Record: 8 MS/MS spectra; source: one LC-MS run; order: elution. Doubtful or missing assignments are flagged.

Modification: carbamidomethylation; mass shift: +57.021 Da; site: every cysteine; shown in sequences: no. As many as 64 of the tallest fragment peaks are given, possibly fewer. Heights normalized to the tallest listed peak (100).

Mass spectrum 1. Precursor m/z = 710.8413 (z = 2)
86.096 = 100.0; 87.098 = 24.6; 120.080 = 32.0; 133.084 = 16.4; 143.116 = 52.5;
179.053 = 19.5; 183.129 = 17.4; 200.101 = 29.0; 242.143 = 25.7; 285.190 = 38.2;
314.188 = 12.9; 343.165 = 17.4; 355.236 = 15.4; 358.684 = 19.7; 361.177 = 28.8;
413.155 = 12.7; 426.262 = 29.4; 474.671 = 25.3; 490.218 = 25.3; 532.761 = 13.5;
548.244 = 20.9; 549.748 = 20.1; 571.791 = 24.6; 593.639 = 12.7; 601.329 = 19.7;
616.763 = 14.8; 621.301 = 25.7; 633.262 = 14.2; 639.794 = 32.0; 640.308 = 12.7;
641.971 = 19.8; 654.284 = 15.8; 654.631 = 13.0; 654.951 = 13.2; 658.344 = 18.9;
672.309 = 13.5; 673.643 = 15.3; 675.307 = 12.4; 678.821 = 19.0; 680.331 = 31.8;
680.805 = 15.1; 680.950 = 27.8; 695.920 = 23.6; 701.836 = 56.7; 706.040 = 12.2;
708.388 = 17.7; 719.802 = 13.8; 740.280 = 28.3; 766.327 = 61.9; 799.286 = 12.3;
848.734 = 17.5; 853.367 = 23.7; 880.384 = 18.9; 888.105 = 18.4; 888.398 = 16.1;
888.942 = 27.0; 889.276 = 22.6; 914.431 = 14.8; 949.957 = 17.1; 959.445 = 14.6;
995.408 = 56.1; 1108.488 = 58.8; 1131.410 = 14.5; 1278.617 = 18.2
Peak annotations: y3 +GER = 361.177 | y4 +E = 490.218 | y6 +FE = 766.327 | y7 +N = 880.384 | y8 +D = 995.408 | y9 +L = 1108.488 | y11 +GI = 1278.617 | y11 2+ = 639.794 | y12 2+ +A = 675.307 | b3 +AAG = 200.101 | b5 +IL = 426.262 | y3-H2O = 343.165 | b9-NH3 = 914.431 | precursor-H2O 2+ = 701.836 | L/I immonium = 86.096 | F immonium = 120.080 | L/I immonium isotope = 87.098
Possible sequences: {"AAGILDNFEEGER": 0.99}
Elemental formula: C60H93N17O23 | Protein match: NADH-ubiquinone reductase complex 1 MLRQ subunit (L484_027580, W9RCF6)

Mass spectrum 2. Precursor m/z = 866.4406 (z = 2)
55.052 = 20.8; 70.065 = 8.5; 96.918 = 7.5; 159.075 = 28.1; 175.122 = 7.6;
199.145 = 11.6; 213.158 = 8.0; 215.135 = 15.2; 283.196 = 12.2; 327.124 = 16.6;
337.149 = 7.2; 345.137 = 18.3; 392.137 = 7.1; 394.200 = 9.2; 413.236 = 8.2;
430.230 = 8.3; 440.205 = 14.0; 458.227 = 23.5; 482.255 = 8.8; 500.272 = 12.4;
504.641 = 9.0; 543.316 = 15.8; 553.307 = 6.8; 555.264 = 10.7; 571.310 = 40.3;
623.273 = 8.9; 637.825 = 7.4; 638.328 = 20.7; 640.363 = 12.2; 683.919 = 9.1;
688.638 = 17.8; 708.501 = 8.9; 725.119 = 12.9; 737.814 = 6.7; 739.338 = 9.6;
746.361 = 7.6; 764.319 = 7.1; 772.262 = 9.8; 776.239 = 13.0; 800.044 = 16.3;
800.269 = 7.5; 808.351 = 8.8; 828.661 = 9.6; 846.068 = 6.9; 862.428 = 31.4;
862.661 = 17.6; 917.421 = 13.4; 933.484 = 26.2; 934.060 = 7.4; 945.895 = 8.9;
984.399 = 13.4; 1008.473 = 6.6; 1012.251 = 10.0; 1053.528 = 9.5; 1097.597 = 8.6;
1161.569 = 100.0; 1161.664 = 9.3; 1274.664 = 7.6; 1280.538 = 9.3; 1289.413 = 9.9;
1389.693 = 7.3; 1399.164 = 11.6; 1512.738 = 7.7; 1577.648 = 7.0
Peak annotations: y1 +R = 175.122 | y8 = 933.484 | y10 +PM = 1161.569 | y11 +I = 1274.664 | y11 2+ = 637.825 | y12 +D = 1389.693 | b5 = 458.227 | b6 +I = 571.310 | b6-H2O = 553.307 | a5 = 430.230 | a6 = 543.316 | P immonium = 70.065
Possible sequences: {"ITGADIPMPYAANLER": 0.90}
Elemental formula: C76H122N20O24S | Protein match: Pyruvate dehydrogenase E1 component subunit beta (L484_017497, W9QLJ3)

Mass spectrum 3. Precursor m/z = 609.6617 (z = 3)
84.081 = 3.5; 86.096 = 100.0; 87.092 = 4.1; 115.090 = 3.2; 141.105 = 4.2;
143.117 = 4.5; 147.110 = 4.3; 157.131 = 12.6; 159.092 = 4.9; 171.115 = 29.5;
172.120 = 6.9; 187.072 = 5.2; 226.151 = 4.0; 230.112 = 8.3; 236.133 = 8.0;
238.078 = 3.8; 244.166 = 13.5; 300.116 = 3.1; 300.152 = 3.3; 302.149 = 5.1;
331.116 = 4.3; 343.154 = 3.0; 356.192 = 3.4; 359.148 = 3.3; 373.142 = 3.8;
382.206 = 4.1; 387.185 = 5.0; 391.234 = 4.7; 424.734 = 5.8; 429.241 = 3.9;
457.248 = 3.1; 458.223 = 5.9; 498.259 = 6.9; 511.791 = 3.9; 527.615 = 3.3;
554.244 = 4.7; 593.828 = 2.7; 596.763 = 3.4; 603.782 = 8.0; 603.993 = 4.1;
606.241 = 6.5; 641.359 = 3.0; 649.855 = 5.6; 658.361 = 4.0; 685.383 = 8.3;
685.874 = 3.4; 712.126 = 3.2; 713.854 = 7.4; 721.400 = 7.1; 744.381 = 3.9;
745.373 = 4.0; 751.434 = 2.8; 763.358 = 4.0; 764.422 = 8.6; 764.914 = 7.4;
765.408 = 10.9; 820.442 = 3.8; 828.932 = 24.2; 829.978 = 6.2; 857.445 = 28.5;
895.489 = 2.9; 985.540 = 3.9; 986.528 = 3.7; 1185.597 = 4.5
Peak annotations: y2 +PK = 244.166 | y4 +GQ = 429.241 | y6 +EW = 744.381 | y8 +LK = 985.540 | y11 2+ +IEA = 649.855 | y12 2+ +A = 685.383 | y14 2+ +SA = 764.422 | y15 2+ +E = 828.932 | y16 2+ +G = 857.445 | b2 +LG = 171.115 | b3 +E = 300.152 | b4 +S = 387.185 | b5 +A = 458.223 | a2 = 143.117 | precursor-NH3 3+ = 603.993 | GE internal = 187.072 | SAA internal = 230.112 | K-NH3 immonium = 84.081 | L/I immonium = 86.096 | W immonium = 159.092 | b2 isotope = 172.120
Possible sequences: {"LGESAAIEALKEWGQPK": 0.50, "LGESAAIEAIKEWGQPK": 0.50}
Mass alone cannot separate the I and L versions.

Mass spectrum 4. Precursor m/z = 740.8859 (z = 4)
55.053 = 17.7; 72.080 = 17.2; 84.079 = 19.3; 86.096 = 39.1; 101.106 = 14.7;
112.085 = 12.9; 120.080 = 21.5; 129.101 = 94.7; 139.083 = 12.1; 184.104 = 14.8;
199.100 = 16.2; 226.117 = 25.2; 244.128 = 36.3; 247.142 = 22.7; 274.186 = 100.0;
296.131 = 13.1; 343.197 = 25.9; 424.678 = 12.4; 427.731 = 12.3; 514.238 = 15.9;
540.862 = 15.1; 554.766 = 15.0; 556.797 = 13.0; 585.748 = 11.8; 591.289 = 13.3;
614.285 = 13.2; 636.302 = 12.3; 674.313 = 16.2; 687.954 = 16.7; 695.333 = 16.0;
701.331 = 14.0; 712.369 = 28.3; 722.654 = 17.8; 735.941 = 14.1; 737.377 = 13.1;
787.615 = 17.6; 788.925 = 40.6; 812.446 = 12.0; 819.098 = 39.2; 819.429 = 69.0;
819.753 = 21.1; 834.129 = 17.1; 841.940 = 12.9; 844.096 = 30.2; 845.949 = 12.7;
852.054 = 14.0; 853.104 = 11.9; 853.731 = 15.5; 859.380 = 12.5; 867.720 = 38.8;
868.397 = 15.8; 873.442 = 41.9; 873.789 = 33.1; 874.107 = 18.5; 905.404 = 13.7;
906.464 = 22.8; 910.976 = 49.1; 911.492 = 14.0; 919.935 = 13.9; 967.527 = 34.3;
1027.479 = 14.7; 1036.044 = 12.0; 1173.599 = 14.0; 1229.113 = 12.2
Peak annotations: y2 +VR = 274.186 | y14 2+ = 910.976 | y15 2+ +I = 967.527 | y16 2+ +H = 1036.044 | y21 3+ = 873.442 | y22 3+ +V = 906.464 | b2 +DK = 244.128 | b3 +V = 343.197 | b9 = 1027.479 | b9 2+ = 514.238 | b11 2+ +IM = 636.302 | b2-H2O = 226.117 | V immonium = 72.080 | K-NH3 immonium = 84.079 | L/I immonium = 86.096 | K immonium = 101.106 | R-NH3 immonium = 112.085 | F immonium = 120.080
Possible sequences: {"DKVYPEGTHIMIPWFERPVIYDVR": 0.90}
Elemental formula: C139H206N34O36S | Protein match: Prohibitin (L484_010535, W9R5K3)

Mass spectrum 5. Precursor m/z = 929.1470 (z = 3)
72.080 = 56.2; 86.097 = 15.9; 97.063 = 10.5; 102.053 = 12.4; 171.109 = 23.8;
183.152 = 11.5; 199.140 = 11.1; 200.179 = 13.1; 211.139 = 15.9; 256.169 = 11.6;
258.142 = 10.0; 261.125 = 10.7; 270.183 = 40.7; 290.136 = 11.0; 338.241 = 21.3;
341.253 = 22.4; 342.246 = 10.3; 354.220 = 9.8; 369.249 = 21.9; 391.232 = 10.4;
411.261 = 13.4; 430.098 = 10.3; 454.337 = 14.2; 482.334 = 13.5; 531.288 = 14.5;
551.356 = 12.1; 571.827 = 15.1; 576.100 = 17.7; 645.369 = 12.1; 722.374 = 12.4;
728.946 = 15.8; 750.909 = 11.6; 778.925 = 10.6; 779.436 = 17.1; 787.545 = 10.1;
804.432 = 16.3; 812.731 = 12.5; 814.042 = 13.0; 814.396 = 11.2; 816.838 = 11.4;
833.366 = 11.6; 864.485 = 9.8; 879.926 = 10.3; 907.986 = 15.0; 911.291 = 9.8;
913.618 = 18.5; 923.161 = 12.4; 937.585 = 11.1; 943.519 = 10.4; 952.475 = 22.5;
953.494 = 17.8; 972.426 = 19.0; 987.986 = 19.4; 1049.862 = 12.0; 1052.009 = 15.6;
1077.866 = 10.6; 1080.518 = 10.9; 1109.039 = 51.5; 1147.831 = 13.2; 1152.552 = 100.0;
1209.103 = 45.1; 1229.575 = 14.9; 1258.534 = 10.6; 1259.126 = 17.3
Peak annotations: y4 = 531.288 | y7 +YDY = 972.426 | y10 +SGI = 1229.575 | y17 2+ = 952.475 | y18 2+ +A = 987.986 | y19 2+ +Q = 1052.009 | y20 2+ +G = 1080.518 | y21 2+ +G = 1109.039 | y22 2+ +S = 1152.552 | y23 2+ +L = 1209.103 | b3 +IGV = 270.183 | b4 +V = 369.249 | b5 +L = 482.334 | b17 2+ = 778.925 | b6-H2O = 551.356 | b10-H2O = 864.485 | a4 = 341.253 | a5 = 454.337 | precursor-H2O 3+ = 923.161 | LSG internal = 258.142 | V immonium = 72.080 | L/I immonium = 86.097
Possible sequences: {"IGVVLSGGQAPGGHNVISGIYDYLQDR": 0.90}
Elemental formula: C123H193N35O39 | Protein match: Pyrophosphate--fructose 6-phosphate 1-phosphotransferase subunit beta (PFP-BETA, W9RHD5)

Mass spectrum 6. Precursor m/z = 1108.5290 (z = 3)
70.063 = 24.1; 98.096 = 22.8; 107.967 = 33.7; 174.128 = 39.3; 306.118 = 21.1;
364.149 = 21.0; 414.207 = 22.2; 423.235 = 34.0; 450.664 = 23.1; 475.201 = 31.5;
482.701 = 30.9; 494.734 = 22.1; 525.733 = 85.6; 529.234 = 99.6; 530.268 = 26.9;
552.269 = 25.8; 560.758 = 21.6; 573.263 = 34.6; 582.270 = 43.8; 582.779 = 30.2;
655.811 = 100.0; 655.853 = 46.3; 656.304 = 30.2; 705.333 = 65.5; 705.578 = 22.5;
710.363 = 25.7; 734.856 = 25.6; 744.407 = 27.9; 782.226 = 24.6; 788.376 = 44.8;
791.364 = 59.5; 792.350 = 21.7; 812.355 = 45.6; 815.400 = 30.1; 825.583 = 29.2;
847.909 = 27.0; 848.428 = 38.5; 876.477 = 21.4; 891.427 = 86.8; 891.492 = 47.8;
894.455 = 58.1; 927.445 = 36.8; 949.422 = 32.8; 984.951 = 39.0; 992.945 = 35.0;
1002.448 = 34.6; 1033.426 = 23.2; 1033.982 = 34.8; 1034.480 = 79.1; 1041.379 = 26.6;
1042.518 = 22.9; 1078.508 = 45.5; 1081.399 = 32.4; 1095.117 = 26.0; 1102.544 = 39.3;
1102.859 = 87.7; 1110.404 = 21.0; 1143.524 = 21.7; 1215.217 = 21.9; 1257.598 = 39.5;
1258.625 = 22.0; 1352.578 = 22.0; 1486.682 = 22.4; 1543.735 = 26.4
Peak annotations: y3 +TFR = 423.235 | y4 +E = 552.269 | y7 +TLQ = 894.455 | y10 +TDF = 1257.598 | y14 2+ = 815.400 | b3 +RQE = 414.207 | b4 +D = 529.234 | b7 +GPE = 812.355 | b8 +H = 949.422 | b8 2+ = 475.201 | b9 2+ +T = 525.733 | b10 2+ +I = 582.270 | b11 2+ +F = 655.811 | b12 2+ +V = 705.333 | b14 2+ +GD = 791.364 | b15 2+ +L = 847.909 | b16 2+ +S = 891.427 | b19 2+ +ADV = 1033.982 | b9-NH3 = 1033.426 | b10-H2O 2+ = 573.263 | precursor-H2O 3+ = 1102.544 | precursor-NH3 3+ = 1102.859 | TDF internal = 364.149 | P immonium = 70.063 | b19 2+ isotope = 1034.480
Possible sequences: {"RQEDGPEHTIFVGDLSADVTDFTLQETFR": 0.99}
Elemental formula: C145H219N39O51 | Protein match: Polyadenylate-binding protein RBP45 (L484_017833, W9QQ20)

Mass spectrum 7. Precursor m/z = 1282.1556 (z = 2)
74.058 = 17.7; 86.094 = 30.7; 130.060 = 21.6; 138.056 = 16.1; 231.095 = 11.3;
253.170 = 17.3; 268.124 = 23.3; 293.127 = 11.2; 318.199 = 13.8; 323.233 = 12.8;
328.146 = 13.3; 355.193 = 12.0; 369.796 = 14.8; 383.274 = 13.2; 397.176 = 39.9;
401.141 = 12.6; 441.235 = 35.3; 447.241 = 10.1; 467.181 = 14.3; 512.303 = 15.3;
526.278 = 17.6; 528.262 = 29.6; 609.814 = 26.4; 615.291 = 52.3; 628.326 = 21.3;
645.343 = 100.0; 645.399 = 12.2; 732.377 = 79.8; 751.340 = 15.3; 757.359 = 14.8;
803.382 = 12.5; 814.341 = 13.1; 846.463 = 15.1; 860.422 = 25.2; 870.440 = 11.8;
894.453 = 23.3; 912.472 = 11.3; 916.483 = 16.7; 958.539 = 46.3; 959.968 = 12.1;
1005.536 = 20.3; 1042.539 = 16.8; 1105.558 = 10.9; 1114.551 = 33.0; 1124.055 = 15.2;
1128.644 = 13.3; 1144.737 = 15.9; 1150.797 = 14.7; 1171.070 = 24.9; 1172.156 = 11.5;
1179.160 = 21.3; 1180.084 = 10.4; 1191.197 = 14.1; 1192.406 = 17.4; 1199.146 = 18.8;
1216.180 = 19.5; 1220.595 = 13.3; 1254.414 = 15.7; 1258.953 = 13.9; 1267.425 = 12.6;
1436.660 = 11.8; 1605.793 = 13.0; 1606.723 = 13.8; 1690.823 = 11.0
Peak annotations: y3 +LSV = 318.199 | y4 +E = 447.241 | y6 +PT = 645.343 | y7 +S = 732.377 | y9 +LI = 958.539 | y11 +GI = 1128.644 | b6 = 757.359 | b7 +L = 870.440 | b14 2+ = 803.382 | b17 2+ +LIS = 959.968 | b21 2+ = 1180.084 | b20-H2O 2+ = 1114.551 | b21-H2O 2+ = 1171.070 | PTE internal = 328.146 | PTEL internal = 441.235 | PTELS internal = 528.262 | T immonium = 74.058 | L/I immonium = 86.094
Possible sequences: {"IRDGEWLYADTDGILISPTELSV": 0.90}
Elemental formula: C115H179N27O39 | Protein match: 4-hydroxy-4-methyl-2-oxoglutarate aldolase (L484_015139, W9SHH1)

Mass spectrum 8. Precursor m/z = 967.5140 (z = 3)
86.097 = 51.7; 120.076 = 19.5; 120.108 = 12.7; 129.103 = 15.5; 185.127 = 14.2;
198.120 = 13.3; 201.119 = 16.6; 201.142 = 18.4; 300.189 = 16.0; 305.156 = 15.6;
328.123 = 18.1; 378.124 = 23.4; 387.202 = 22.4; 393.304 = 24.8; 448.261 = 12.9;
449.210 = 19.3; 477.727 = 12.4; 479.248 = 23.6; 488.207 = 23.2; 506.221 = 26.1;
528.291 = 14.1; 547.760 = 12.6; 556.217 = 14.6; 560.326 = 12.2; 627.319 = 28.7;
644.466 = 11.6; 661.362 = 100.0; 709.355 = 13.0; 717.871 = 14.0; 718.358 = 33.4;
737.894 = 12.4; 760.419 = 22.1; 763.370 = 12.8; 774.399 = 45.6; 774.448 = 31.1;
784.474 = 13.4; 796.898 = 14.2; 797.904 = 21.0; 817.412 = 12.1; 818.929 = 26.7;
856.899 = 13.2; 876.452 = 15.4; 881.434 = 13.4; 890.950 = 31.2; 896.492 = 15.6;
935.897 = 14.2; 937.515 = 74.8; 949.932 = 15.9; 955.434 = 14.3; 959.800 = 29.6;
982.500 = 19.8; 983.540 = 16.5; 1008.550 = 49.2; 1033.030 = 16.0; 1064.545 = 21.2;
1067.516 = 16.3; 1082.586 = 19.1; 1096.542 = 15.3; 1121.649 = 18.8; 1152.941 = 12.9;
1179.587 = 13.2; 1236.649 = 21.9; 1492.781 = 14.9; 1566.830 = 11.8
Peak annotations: y5 = 661.362 | y6 +I = 774.448 | y7 +Y = 937.515 | y8 +A = 1008.550 | y9 +I = 1121.649 | y10 +D = 1236.649 | b4 = 506.221 | b8 2+ = 477.727 | b9 +L = 1067.516 | b18 2+ = 982.500 | b4-H2O = 488.207 | b13-NH3 2+ = 718.358 | b14-H2O 2+ = 774.399 | b16-H2O 2+ = 881.434 | SLV internal = 300.189 | L/I immonium = 86.097
Possible sequences: {"KFDDGPFFLGQLSLVDIAYIPFIER": 0.90}
Elemental formula: C140H206N30O37 | Protein match: glutathione transferase (L484_005714, W9QWL1)

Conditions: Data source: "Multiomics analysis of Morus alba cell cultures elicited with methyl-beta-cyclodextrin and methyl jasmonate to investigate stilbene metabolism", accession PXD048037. The specimen is from Morus alba. Sample details: material: suspension culture cells; extract: total protein, phenol extraction, tryptic digest. The peptides come from proteins digested with trypsin. How were the spectra acquired? On 6550 iFunnel Q-TOF LC/MS, using CID.